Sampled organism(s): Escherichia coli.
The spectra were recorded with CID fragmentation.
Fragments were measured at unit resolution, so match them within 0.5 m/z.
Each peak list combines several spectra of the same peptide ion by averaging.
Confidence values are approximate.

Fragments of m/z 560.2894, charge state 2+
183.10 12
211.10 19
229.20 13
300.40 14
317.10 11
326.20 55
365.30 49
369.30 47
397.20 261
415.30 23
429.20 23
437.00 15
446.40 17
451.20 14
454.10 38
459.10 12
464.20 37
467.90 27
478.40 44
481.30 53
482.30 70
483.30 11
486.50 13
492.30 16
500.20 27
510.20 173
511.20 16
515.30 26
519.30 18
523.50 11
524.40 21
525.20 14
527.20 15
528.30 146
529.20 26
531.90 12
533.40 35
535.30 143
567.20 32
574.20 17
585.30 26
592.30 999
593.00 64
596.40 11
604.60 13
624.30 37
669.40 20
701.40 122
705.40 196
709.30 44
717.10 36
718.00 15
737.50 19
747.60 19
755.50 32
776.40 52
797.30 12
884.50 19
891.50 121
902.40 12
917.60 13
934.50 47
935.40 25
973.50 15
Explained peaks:
m/z 326.20: b3-H2O
m/z 365.30: y3
m/z 397.20: b4-H2O
m/z 415.30: b4
m/z 478.40: y4
m/z 510.20: b5-H2O
m/z 511.20: b5-H2O isotope
m/z 528.30: b5
m/z 529.20: b5 isotope
m/z 535.30: y5
m/z 585.30: b6
m/z 592.30: y6
m/z 624.30: b7-H2O
m/z 705.40: y7
m/z 755.50: b8
m/z 776.40: y8
m/z 891.50: y9
Putative peptide: EVDALGGLM(+15.99)AK (near certain, 99%)
Chemical formula: C47H82N12O17S
Backbone bonds with an ion: 7 of 10
Species: Escherichia coli